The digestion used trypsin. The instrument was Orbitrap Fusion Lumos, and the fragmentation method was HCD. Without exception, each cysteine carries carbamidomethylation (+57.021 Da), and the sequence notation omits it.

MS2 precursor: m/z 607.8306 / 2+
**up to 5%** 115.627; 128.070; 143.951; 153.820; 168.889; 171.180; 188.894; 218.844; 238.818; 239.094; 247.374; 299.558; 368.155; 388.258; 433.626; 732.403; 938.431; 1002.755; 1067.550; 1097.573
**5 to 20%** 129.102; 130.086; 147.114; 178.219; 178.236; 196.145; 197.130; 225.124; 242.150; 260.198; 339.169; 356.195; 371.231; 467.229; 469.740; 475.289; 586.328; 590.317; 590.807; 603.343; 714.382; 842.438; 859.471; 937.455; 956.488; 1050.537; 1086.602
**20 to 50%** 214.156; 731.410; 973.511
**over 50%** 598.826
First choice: QLNQQQSQIK
Certainty: 99%
Modified residues: none; Calculated monoisotopic mass: 1213.6415 Da; Explained intensity: 76%; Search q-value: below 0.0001
Fragment ions: 129.10 (y1-H2O), 130.09 (y1-NH3), 147.11 (y1), 214.16 (a2), 225.12 (b2-NH3), 242.15 (b2), 260.20 (y2), 339.17 (b3-NH3), 356.20 (b3), 371.23 (y3-NH3), 388.26 (y3), 467.23 (b4-NH3), 475.29 (y4), 586.33 (y5-NH3), 598.83 (precursor-H2O++), 603.34 (y5), 714.38 (y6-NH3), 731.41 (y6), 842.44 (y7-NH3), 859.47 (y7), 937.46 (b8-H2O), 938.43 (b8-NH3), 956.49 (y8-NH3), 973.51 (y8), 1050.54 (b9-H2O), 1086.60 (y9)